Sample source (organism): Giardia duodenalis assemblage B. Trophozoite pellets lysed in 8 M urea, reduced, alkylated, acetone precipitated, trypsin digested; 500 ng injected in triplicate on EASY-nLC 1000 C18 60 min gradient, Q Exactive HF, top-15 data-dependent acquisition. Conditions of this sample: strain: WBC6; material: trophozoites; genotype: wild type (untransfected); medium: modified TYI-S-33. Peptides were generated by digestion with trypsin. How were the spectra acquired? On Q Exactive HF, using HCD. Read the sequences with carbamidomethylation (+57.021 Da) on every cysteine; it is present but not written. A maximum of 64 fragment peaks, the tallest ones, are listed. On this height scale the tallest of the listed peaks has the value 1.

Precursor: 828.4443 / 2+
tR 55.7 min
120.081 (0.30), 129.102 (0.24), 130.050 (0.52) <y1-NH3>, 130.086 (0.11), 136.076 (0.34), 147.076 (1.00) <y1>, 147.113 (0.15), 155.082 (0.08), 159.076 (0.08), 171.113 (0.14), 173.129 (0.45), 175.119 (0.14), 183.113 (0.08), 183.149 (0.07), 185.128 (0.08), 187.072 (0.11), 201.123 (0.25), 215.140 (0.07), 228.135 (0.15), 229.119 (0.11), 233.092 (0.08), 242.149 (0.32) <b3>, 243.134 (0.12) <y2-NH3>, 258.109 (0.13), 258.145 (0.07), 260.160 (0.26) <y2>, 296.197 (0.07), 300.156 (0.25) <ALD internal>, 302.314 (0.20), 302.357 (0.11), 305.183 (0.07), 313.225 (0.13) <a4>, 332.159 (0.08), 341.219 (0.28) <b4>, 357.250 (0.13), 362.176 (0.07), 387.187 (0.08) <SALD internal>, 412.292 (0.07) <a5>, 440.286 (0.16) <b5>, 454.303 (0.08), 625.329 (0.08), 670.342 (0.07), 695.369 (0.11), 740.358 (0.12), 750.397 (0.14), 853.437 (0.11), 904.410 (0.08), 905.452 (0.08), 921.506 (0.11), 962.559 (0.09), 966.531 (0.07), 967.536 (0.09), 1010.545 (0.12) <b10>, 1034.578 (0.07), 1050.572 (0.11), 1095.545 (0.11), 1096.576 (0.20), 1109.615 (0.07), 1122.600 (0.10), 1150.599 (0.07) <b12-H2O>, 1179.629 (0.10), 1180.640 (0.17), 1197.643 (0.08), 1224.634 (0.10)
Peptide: AGIVVLDDNLSALDLQ
P(correct): 90%
Formula: C72H122N18O26; Explained intensity: 35%; Bonds covered: 6 of 15; From protein: Axoneme-associated protein GASP-180 (QR46_0643, A0A132NZ22); Protein's organism: Giardia duodenalis; Order taken from the database: A1-I3, L6-L10, S11-D14